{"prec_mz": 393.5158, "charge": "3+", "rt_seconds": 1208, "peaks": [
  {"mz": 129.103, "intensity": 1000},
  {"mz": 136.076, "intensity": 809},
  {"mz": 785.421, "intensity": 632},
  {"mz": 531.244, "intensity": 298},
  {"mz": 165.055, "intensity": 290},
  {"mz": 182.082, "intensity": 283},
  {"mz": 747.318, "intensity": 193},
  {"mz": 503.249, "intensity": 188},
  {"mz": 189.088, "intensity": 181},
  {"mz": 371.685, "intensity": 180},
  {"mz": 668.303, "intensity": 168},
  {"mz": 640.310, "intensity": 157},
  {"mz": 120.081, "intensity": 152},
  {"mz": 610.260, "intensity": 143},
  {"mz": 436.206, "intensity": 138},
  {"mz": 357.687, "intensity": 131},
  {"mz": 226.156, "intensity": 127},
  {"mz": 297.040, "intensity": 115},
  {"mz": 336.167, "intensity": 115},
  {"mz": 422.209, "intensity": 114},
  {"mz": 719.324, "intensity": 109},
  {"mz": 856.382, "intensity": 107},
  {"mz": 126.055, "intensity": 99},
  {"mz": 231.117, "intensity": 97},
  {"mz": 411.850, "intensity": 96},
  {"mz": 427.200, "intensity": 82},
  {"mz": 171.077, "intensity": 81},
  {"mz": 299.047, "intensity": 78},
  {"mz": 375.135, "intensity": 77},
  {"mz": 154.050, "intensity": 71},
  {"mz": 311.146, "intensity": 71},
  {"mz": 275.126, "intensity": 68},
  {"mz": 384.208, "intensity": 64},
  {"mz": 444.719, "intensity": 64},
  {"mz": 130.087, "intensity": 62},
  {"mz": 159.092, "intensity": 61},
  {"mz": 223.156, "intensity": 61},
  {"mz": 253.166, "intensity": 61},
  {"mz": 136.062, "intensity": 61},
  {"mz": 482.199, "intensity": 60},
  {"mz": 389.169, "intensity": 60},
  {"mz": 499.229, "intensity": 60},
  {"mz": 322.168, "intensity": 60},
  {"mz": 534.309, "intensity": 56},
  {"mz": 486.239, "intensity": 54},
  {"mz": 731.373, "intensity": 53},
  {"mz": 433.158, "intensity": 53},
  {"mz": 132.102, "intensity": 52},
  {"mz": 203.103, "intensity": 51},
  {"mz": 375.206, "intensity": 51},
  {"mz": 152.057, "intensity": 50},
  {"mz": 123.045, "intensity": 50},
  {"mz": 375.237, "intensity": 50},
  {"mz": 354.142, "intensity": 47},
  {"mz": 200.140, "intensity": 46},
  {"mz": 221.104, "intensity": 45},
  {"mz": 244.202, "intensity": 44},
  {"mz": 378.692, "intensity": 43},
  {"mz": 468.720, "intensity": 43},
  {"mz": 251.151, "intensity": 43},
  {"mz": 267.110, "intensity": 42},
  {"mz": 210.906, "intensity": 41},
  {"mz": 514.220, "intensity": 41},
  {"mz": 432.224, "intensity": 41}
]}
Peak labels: [(136.08, "Imm-Y"), (182.08, "y1"), (189.09, "a2"), (354.14, "b3"), (432.22, "y3"), (482.20, "b5"), (499.23, "b9 2+"), (610.26, "b6"), (719.32, "a7"), (747.32, "b7")]
Putative peptide: SEHGAQHHIY
Match confidence: high, 99%
Mods: none
Chemical formula: C51H71N17O16
Calculated monoisotopic mass: 1177.5265 Da
Precursor mass error: -0.8 ppm
Matched intensity: 24%
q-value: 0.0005
Residues the ladder does not order: S1-H3, G4-A5, H8-I9

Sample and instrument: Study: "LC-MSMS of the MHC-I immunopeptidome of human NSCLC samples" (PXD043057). Derived from Homo sapiens. Sample details: material: lung tumor tissue; clinical group: non-small cell lung carcinoma; extract: MHC class I immunoprecipitation (W6/32), eluted peptides. Enzyme: none (no digestion step). The instrument in this experiment was orbitrap.